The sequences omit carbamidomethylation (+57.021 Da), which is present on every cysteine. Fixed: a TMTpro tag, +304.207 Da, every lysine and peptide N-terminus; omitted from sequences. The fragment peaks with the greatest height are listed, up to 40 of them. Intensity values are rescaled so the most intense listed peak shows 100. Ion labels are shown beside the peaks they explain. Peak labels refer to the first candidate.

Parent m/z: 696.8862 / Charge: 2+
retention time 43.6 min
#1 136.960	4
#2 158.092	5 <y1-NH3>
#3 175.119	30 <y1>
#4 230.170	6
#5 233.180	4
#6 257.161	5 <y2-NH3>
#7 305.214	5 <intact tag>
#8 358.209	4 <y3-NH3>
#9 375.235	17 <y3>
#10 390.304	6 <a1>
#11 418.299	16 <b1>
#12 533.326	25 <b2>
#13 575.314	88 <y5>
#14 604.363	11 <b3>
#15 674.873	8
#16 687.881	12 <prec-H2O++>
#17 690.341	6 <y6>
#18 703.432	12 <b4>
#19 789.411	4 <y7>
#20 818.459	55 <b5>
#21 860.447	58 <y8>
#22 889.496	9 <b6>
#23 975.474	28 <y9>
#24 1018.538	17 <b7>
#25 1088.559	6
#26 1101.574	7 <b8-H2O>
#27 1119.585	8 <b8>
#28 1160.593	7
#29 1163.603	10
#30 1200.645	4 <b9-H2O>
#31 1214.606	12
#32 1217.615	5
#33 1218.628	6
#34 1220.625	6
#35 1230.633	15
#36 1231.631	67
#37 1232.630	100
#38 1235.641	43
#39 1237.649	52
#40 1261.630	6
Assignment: IDAVDAETVR (0.99)
Elemental formula: C53[13C]7H102N14[15N]2O21
Precursor error: -0.2 ppm
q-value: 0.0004
Taxon: Mus musculus
Observed mass: 1391.758 Da

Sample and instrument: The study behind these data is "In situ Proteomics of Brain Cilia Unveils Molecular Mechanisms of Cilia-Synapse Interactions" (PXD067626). Organism: Mus musculus. Conditions of this sample: extract: streptavidin-enriched biotinylated proteins; fraction: fraction 2. Protease used: trypsin. MS/MS fragmentation: HCD.